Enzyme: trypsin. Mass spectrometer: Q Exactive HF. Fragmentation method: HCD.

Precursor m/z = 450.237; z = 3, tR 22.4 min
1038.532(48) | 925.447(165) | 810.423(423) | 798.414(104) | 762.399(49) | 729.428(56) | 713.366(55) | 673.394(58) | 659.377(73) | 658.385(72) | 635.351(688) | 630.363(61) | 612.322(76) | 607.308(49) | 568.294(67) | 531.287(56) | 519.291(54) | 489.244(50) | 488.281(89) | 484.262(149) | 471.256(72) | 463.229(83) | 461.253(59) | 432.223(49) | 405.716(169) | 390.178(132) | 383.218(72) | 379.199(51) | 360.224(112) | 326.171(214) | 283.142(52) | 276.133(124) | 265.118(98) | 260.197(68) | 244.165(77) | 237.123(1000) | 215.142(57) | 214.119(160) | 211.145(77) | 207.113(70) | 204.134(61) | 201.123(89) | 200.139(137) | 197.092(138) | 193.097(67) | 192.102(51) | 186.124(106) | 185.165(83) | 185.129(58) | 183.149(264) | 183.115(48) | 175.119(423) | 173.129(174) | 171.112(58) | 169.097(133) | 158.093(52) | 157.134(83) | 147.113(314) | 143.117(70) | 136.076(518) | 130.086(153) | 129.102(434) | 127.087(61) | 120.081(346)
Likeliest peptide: VNPLDPTQTAHR (confidence 99%)
Modifications: none
Molecular formula: C57H93N19O19
Calculated monoisotopic mass: 1347.6895 Da
Explained intensity: 27%
Bonds covered: 9 of 11
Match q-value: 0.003
Observed mass: 1347.689 Da
Fragment ions: 810.42 is y7 | 175.12 is y1 | 326.17 is internal PLD | 405.72 is y7(2+) | 925.45 is y8 | 214.12 is b2 | 484.26 is y4 | 197.09 is b2-NH3 | 186.12 is a2 | 463.23 is y8(2+) | 612.32 is y5 | 383.22 is y3 | 568.29 is y10(2+) | 713.37 is y6 | 158.09 is y1-NH3 | 379.20 is y10(3+) | 1038.53 is y9